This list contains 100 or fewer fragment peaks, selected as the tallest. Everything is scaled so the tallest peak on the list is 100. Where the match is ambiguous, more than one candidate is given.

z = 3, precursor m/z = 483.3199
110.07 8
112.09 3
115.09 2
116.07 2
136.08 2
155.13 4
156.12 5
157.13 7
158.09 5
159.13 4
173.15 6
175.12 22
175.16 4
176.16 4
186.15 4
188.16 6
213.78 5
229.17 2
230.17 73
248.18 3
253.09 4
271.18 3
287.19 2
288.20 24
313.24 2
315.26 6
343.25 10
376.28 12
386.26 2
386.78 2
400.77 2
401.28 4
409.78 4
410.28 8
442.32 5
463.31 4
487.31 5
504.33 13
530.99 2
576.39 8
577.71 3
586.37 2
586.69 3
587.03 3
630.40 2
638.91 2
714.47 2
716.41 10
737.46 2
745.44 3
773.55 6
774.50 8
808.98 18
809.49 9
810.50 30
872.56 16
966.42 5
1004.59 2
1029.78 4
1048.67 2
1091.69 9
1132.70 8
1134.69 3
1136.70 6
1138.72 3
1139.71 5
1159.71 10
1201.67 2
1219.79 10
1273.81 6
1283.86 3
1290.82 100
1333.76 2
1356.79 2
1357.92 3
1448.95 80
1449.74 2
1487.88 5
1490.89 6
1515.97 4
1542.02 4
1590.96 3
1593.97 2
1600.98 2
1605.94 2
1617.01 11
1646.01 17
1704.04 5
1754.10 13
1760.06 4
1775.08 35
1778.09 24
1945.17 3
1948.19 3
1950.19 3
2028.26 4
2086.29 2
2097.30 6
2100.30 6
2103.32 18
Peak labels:
mz,ion
230.17,tag ion
287.19,b1+
376.28,y1+
463.31,y2+
576.39,y3+
872.56,b4+
1048.67,y5+
Shortlist:
* [TMT6plex]-GIK[TMT6plex]DLSK[TMT6plex]: likely
* [TMT6plex]-GIK[TMT6plex]DISK[TMT6plex]: unlikely
I/L variants: identical fragment masses.

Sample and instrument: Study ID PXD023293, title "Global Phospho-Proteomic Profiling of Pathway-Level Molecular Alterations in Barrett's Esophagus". The sample derives from Homo sapiens. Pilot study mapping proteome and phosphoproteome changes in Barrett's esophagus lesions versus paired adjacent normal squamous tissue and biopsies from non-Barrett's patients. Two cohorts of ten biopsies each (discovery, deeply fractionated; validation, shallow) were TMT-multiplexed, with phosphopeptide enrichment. Conditions of this sample: material: esophageal biopsy; multiplexed: Barrett's esophagus, paired adjacent normal and non-Barrett's control biopsies. Protease for the digest: trypsin. The peptides were measured on Q Exactive HF-X. Peaks come from MaxQuant's processed lists, in which most multiply charged fragments are given as 1+.